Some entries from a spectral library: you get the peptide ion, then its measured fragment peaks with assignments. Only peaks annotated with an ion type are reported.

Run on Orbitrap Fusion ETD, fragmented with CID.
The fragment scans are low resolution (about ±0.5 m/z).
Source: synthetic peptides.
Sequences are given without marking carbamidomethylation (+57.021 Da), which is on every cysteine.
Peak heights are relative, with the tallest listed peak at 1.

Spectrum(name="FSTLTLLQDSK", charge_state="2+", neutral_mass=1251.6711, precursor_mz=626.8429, mz=np.array([349.2,477.2,500.9,532.3,590.3,617.9,703.3,776.5,804.4,805.5,904.5,1018.5]), intensity=np.array([0.105,0.224,0.819,0.111,0.419,1.000,0.227,0.104,0.355,0.183,0.101,0.210]), ion=["y(3)+","y(4)+","y(9)-H2O++","b(5)-H2O+","y(5)+","prec-H2O++","y(6)+","b(7)+","y(7)+","y(7)+ isotope","b(8)+","y(9)+"])
Probability correct: 0.99

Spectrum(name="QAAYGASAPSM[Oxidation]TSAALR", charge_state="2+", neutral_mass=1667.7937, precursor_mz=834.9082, mz=np.array([434.2,474.2,491.2,517.2,545.2,562.3,631.3,649.2,702.3,720.3,721.3,735.3,817.3,818.1,825.8,949.4,950.5,1020.5,1021.5,1107.5,1108.5,1152.5,1178.5,1235.5,1236.5,1398.6]), intensity=np.array([0.052,0.140,0.046,0.068,0.133,0.050,0.095,0.065,0.146,0.242,0.050,0.061,0.224,0.058,0.527,1.000,0.230,0.231,0.059,0.316,0.089,0.052,0.079,0.150,0.058,0.063]), ion=["b(4)+","b(5)-NH3+","b(5)+","y(5)+","b(6)-NH3+","b(6)+","b(7)-H2O+","b(7)+","b(8)-H2O+","b(8)+","b(8)+ isotope","y(15)++","b(9)+","b(9)+ isotope","prec-H2O++","y(9)+","y(9)+ isotope","y(10)+","y(10)+ isotope","y(11)+","y(11)+ isotope","b(12)+","y(12)+","y(13)+","y(13)+ isotope","y(14)+"])
Probability correct: 0.99

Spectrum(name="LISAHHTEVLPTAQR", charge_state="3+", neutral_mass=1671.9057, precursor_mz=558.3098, mz=np.array([199.1,286.7,445.3,475.4,485.8,494.8,522.4,551.5,572.3,573.2,644.9,685.4,723.9,1101.6]), intensity=np.array([0.107,0.182,0.125,0.137,0.127,0.523,0.154,0.970,0.762,0.149,0.146,0.138,1.000,0.091]), ion=["a(2)+","y(5)++","b(8)++","y(4)+","b(9)-H2O++","b(9)++","b(5)+","b(10)++","y(5)+","y(5)+ isotope","y(11)++","y(6)+","y(13)++","b(10)+"])
Probability correct: 0.99

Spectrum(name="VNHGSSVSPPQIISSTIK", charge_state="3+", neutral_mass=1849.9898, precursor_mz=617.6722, mz=np.array([448.2,535.2,542.4,545.9,585.9,602.2,648.4,649.5,681.2,750.3,761.4,768.4,769.3,986.5]), intensity=np.array([0.028,0.070,1.000,0.100,0.141,0.088,0.086,0.031,0.053,0.102,0.075,0.228,0.052,0.058]), ion=["y(4)+","y(5)+","y(10)++","b(11)++","y(11)++","b(12)++","y(6)+","y(6)+ isotope","b(7)+","b(8)-H2O+","y(7)+","b(8)+","b(8)+ isotope","y(9)+"])
Probability correct: 0.99

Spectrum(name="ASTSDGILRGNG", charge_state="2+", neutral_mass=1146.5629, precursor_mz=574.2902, mz=np.array([403.2,444.2,462.1,486.3,495.3,516.3,517.3,519.3,565.1,614.2,632.3,633.3,686.4,717.3,727.3,745.4,801.4,888.4,901.4,902.4]), intensity=np.array([0.261,0.092,0.118,0.551,0.265,0.484,0.142,0.088,1.000,0.107,0.160,0.076,0.267,0.071,0.097,0.108,0.131,0.140,0.303,0.077]), ion=["y(4)+","b(5)-H2O+","b(5)+","y(10)-H2O++","y(10)++","y(5)+","y(5)+ isotope","b(6)+","prec-H2O++","b(7)-H2O+","b(7)+","b(7)+ isotope","y(7)+","a(8)+","b(8)-H2O+","b(8)+","y(8)+","y(9)+","b(9)+","b(9)+ isotope"])
Probability correct: 0.99

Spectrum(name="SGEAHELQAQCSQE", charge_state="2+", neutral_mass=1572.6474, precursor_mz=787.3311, mz=np.array([258.1,276.1,363.1,482.2,505.2,523.1,524.1,606.4,611.3,615.3,633.2,651.2,652.2,696.3,713.9,715.3,722.3,723.3,724.3,725.4,778.5,833.3,850.3,851.3,852.3,853.3,923.4,924.4,963.4,1051.4,1052.4,1211.4,1229.5,1280.5,1298.5,1299.5]), intensity=np.array([0.059,0.056,0.097,0.045,0.060,0.422,0.077,0.098,0.073,0.096,0.091,0.297,0.054,0.086,0.702,0.074,0.453,0.181,0.362,0.079,0.485,0.039,0.178,0.045,0.696,0.180,0.590,0.158,0.055,1.000,0.313,0.317,0.035,0.039,0.167,0.067]), ion=["y(2)-H2O+","y(2)+","y(3)+","b(5)+","y(4)-H2O+","y(4)+","y(4)+ isotope","b(11)++ or y(10)-H2O++","b(6)+","y(10)++","y(5)-H2O+","y(5)+","y(5)+ isotope","a(7)+","b(13)++","y(12)++","y(6)+","y(6)+ isotope","b(7)+","b(7)+ isotope","prec-H2O++","y(7)-NH3+","y(7)+","y(7)+ isotope","b(8)+","b(8)+ isotope","b(9)+","b(9)+ isotope","y(8)+","b(10)+","b(10)+ isotope","b(11)+","y(10)+","b(12)-H2O+","b(12)+","b(12)+ isotope"])
Probability correct: 0.99